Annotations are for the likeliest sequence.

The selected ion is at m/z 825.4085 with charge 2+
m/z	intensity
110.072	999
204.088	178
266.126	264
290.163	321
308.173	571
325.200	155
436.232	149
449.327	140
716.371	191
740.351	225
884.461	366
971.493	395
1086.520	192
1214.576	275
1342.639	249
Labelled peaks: {"y7": 716.371, "y9 +PA": 884.461, "y10 +S": 971.493, "y11 +D": 1086.520, "y12 +Q": 1214.576, "y13 +Q": 1342.639, "y14^2 +H": 740.351, "b3 +GLH": 308.173, "b4 +Q": 436.232, "b3-H2O": 290.163, "int(HQ)": 266.126, "imm. H": 110.072}
ID: GLHQQDSPAPNTGTAR
Posterior probability: 90%
Also possible: none
Mods: none
Formula: C67H108N24O25
Theoretical neutral mass: 1648.7917 Da
Intensity explained: 90%
Bond coverage: 7 of 15
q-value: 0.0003
Source protein: Complement C5 (C5, A0A9L0RMF3)
Protein positions: 1231-1246
Measured neutral mass: 1648.802 Da
Cleavage: one end was not made by the enzyme
Residues whose order the peaks leave open: G1-L2, P8-A9, P10-R16

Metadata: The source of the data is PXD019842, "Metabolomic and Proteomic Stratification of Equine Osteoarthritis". The sample derives from Equus caballus. Sample details: material: synovial fluid; extract: ProteoMiner depleted. Proteins were cut into peptides with trypsin. The instrument used was Q Exactive.